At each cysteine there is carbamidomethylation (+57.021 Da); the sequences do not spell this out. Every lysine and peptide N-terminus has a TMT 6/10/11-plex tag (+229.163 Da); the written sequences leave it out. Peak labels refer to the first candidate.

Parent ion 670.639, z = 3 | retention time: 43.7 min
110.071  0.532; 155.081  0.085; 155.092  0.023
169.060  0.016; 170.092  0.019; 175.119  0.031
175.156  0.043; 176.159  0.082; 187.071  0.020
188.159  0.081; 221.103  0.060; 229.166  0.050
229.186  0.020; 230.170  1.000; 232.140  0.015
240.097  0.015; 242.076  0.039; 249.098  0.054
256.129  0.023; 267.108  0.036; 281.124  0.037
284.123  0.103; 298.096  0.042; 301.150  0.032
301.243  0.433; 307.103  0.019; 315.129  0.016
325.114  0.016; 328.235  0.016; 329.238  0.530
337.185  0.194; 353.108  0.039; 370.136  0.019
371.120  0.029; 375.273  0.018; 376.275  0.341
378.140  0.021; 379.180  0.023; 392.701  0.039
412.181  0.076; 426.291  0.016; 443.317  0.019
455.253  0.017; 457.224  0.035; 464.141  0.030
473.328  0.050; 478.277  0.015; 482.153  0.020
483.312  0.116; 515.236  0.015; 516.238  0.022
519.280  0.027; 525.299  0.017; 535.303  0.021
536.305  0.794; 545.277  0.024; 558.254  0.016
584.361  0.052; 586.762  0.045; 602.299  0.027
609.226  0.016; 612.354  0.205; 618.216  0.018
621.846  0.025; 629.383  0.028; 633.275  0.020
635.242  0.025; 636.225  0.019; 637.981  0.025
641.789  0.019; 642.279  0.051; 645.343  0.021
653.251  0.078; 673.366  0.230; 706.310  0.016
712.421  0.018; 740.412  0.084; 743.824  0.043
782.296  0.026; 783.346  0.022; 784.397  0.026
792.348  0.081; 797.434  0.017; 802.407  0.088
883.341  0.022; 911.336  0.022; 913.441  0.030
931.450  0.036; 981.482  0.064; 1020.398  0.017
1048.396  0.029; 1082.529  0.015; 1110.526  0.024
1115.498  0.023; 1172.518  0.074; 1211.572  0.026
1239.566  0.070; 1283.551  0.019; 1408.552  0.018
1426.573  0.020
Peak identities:
* 230.170 = tag ion
* 536.305 = y2
* 110.071 = Imm-H
* 329.238 = b1
* 301.243 = a1
* 376.275 = y1
* 673.366 = y3
* 612.354 = b4
* 337.185 = y3^2
* 483.312 = b3
* 284.123 = internal PGE
* 802.407 = y4
* 155.081 = internal PG
* 740.412 = b5
* 792.348 = y12-98^2
* 412.181 = internal PGEQ
* 1172.518 = y8-98
* 1239.566 = b10-98
* 981.482 = b8-98
* 249.098 = internal EH-18
* 584.361 = a4
* 586.762 = y8-98^2
* 743.824 = y11-98^2
* 298.096 = internal HC
* 392.701 = y4-18^2
* 931.450 = y5
* 267.108 = internal EH
* 457.224 = y5-18^2
* 913.441 = y5-18
* 519.280 = y2-17
* 784.397 = y4-18
* 637.981 = precursor-98^3
* 1110.526 = b9-98
* 1115.498 = y7-98
* 187.071 = internal GE
* 712.421 = a5
* 797.434 = b6
* 315.129 = internal GEQ
* 426.291 = b2
* 169.060 = internal GE-18
* 558.254 = y7-98^2
Candidate: VPGEQGS[+79.9663]DEEHCK
Confidence: almost certain
Explained intensity: 78%; Bond coverage: 11 of 12; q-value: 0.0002; Protein: Protein timeless homolog (TIMELESS, Q9UNS1)

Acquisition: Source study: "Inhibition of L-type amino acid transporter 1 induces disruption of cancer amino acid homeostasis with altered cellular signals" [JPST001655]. Sample origin: Homo sapiens. Digestion: trypsin. The spectra were recorded on Q Exactive.